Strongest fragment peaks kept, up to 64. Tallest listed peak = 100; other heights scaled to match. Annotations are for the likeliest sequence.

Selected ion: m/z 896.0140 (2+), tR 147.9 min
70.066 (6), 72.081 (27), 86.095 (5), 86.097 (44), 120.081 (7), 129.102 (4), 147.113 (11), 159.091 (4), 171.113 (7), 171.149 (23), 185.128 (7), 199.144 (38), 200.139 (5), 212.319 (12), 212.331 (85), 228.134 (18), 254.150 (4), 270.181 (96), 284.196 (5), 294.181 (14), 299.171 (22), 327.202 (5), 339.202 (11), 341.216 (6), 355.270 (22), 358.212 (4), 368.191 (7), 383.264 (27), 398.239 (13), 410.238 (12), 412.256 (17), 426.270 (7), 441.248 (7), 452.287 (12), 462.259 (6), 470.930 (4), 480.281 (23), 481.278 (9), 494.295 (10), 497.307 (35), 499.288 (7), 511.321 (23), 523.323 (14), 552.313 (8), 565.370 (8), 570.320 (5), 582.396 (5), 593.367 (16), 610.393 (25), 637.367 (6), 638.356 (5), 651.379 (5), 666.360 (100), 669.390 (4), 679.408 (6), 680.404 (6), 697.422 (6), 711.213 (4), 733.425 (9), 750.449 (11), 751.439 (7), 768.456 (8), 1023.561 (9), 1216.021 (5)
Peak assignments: {"666.36": "y(5)", "270.18": "b(3)", "86.10": "L/I immonium", "199.14": "b(2)", "497.31": "b(5)", "383.26": "b(4)", "72.08": "V immonium", "610.39": "b(6)", "171.15": "a(2)", "480.28": "b(5)-17", "355.27": "a(4)", "299.17": "int(ALN)", "228.13": "int(LN)", "412.26": "int(ALNL)", "593.37": "b(6)-17", "294.18": "y(2)", "398.24": "int(VALN)", "339.20": "int(IPQ)", "147.11": "y(1)", "750.45": "b(8)-18", "1023.56": "y(8)", "768.46": "b(8)", "120.08": "F immonium", "171.11": "int(VA)", "751.44": "b(8)-17", "185.13": "int(AL)", "441.25": "y(3)", "697.42": "b(7)", "70.07": "P immonium", "679.41": "b(7)-18", "341.22": "int(LNL)", "582.40": "a(6)", "284.20": "int(VAL)", "200.14": "int(LN-28)", "129.10": "y(1)-18", "358.21": "int(PFI)"}
Top candidate: VVALNLSAPFIPQFFK
Conf.: very high, 99%
Elemental formula: C89H135N19O20
Calculated monoisotopic mass: 1790.0131 Da
Precursor mass error: +0.2 ppm
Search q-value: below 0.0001
Protein's organism: Cryptococcus neoformans
Precursor neutral mass: 1790.013 Da
Residues whose order the peaks leave open: P9-I11, P12-Q13

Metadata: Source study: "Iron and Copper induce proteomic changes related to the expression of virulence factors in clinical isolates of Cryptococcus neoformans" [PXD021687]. Organism of origin: Cryptococcus neoformans VNI. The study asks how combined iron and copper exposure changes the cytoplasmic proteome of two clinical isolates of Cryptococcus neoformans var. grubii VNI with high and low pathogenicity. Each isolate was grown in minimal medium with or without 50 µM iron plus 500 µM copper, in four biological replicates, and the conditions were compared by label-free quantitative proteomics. Enzymatic digestion was performed using trypsin. Source instrument: Q Exactive HF.